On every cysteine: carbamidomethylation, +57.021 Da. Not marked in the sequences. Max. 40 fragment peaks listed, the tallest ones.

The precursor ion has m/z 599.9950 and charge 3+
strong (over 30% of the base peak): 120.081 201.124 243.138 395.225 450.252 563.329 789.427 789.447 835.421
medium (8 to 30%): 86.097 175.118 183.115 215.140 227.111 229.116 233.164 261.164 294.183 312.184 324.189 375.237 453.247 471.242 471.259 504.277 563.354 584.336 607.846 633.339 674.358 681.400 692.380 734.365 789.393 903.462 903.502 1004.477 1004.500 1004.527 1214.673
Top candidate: EVIELPLTNPELFQR
Reliability: 99%
Molecular formula: C82H132N20O25 | Calculated mass: 1796.9672 Da | Error: -2.3 ppm | Matched intensity: 47% | Cleavages seen: 10 of 14 | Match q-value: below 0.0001 | Measured neutral mass: 1796.963 Da | Order not fixed by the main ion series: E1-V2, I3-E4, P6-L7, F13-Q14
Identified fragments: 789.427 is y6 | 563.329 is y4 | 201.124 is a2 | 120.081 is Imm-F | 450.252 is y3 | 692.380 is y5 | 584.336 is b5 | 86.097 is Imm-L/I | 215.140 is internal LT | 1004.527 is y8 | 903.462 is y7 | 471.242 is b4 | 175.118 is y1 | 674.358 is y5-18 | 324.189 is b3-18 | 229.116 is b2 | 1214.673 is y10

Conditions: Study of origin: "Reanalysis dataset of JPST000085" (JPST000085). The sample derives from Homo sapiens. Conditions of this sample: strain: 585A1 induced pluripotent stem cell line; material: cells. Digestion protease: trypsin. Source instrument: TripleTOF 5600.